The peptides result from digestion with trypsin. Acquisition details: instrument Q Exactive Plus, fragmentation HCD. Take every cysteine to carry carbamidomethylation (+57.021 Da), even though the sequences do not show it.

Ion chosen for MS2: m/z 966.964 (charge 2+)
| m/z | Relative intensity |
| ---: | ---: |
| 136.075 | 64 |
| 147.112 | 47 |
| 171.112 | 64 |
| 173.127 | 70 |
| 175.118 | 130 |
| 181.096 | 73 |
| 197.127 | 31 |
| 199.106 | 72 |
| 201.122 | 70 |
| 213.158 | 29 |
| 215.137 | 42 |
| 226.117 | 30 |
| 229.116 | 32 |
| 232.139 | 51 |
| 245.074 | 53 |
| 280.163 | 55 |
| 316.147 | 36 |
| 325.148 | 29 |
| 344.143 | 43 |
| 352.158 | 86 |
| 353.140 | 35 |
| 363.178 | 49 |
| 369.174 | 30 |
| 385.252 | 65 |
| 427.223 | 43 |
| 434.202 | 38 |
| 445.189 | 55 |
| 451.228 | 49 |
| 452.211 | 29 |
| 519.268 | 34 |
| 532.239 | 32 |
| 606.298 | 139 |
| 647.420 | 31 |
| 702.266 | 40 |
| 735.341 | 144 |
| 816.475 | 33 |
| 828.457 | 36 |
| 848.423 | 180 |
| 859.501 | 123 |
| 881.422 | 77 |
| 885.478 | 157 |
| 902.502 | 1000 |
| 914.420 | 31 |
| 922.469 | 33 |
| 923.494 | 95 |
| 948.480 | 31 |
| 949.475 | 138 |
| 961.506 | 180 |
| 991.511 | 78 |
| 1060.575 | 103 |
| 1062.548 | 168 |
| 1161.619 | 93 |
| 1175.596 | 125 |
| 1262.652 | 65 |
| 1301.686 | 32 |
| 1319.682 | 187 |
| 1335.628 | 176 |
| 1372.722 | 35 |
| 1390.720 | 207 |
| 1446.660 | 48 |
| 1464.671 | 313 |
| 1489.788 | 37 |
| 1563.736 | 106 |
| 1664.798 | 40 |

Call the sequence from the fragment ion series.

Precursor: m/z 966.964; charge: 2+; neutral mass: 1931.913 Da.

y series from the C-terminal end, starting value H2O + H+ (19.018):
y1 175.118: +156.100 = R
y2 232.139: +57.021 = G
y3 363.178: +131.039 = M
y 519.268: +156.090 = a gap consistent with R, or G + V
y 606.298: +87.030 = S
y 735.341: +129.043 = E
y 848.423: +113.082 = L/I
y 961.506: +113.083 = L/I
y 1060.575: +99.069 = V
y 1175.596: +115.021 = D
y 1335.628: +160.032 = C(+57.02)
y 1464.671: +129.043 = E
y 1563.736: +99.065 = V
y 1664.798: +101.062 = T
From the last y ion to the intact peptide (MH+): 268.12 = a gap that this step does not resolve

Putting the steps together: <gap 268.12>TVECDVLLES<gap 156.090>MGR. This is not a full sequence. I and L are not distinguished.

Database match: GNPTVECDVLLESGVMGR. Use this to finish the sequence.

268.12: GNP, 268.117 by calculation
156.090: GV, 156.090 by calculation
Its calculated mass is 1931.908 Da, and the precursor gives 1931.913.

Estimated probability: 0.99
Matched peaks: 175.12: y1, 232.14: y2, 352.16: b4-H2O, 353.14: b4-NH3, 363.18: y3, 451.23: b5-H2O, 452.21: b5-NH3, 519.27: y5, 606.30: y6, 735.34: y7, 848.42: y8, 881.42: y16²⁺, 961.51: y9, 1060.58: y10, 1175.60: y11, 1335.63: y12, 1446.66: y13-H2O, 1464.67: y13, 1563.74: y14, 1664.80: y15